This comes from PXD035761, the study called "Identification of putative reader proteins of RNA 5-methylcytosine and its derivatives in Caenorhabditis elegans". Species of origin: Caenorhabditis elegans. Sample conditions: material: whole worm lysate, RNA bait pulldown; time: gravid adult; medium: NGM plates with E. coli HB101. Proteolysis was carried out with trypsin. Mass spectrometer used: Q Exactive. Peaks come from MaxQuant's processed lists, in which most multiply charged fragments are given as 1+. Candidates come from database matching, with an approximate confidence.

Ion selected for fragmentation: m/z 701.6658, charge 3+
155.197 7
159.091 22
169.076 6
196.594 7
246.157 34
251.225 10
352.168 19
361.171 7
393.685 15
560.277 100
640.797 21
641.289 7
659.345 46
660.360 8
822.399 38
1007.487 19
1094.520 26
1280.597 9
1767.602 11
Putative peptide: DETNHVIERDAM(ox)WELTK (prob. 60%)
Matched peaks: {"159.09": "imm W", "640.80": "b11^2+", "659.35": "y5-NH3", "822.40": "y13^2+", "1094.52": "b9", "1280.60": "b11"}